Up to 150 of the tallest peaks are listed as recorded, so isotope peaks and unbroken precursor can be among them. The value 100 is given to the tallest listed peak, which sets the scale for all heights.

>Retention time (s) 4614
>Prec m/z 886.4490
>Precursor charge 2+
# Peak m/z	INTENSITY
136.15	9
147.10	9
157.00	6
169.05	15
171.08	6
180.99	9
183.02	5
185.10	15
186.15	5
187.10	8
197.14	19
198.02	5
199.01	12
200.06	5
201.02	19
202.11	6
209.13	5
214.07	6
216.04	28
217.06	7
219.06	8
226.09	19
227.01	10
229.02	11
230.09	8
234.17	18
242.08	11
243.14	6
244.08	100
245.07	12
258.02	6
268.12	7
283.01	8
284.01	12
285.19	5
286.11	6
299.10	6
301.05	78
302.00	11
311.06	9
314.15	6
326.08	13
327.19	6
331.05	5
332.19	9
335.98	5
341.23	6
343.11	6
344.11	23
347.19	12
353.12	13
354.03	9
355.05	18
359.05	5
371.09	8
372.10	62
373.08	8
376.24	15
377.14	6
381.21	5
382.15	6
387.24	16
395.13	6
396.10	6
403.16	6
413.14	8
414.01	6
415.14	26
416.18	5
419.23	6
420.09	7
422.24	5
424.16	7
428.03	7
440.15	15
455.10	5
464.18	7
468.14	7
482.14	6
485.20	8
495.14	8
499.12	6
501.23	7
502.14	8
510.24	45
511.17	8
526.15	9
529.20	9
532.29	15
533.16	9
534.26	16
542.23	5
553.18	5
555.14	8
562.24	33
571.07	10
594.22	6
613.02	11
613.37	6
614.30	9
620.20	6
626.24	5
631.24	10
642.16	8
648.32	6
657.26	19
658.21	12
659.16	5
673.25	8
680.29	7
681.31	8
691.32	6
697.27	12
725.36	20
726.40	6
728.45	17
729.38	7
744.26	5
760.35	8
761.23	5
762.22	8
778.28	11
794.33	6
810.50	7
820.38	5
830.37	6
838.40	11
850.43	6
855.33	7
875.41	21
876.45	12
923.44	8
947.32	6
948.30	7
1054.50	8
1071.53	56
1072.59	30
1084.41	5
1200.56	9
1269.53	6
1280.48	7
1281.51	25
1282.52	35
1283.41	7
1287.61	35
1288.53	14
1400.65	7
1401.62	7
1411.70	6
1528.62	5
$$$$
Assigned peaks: 147.10 (y(1)+ +K), 234.17 (y(2)+ +S), 347.19 (y(3)+ +L), 510.24 (y(4)+ +Y), 657.26 (y(5)+ +F), 728.45 (y(6)+ +A), 875.41 (y(7)+ +F), 1071.53 (y(9)+ +PV), 1200.56 (y(10)+ +E), 1287.61 (y(11)+ +S), 1400.65 (y(12)+ +I), 244.08 (b(2)+ +NE), 301.05 (b(3)+ +G), 372.10 (b(4)+ +A), 485.20 (b(5)+ +I), 1054.50 (y(9)-NH3+), 1269.53 (y(11)-H2O+), 226.09 (b(2)-H2O+), 283.01 (b(3)-H2O+), 284.01 (b(3)-NH3+), 355.05 (b(4)-NH3+), 468.14 (b(5)-NH3+), 555.14 (b(6)-NH3+), 344.11 (a(4)+), 673.25 (a(7)+), 216.04 (a(2)+ or y(2)-H2O+), 136.15 (imm. Y), 373.08 (b(4)+ isotope), 511.17 (y(4)+ isotope), 729.38 (y(6)+ isotope), 876.45 (y(7)+ isotope), 1072.59 (y(9)+ isotope), 1288.53 (y(11)+ isotope), 1401.62 (y(12)+ isotope)
Match: NEGAISEPVFAFYLSK, probability 70%; NEGALSEPVFAFYLSK, probability 25%
The I/L forms fit the peaks equally well.

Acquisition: Protein digestion was performed with trypsin. Fragmentation method: HCD. Fragment m/z values are accurate only to about 0.5.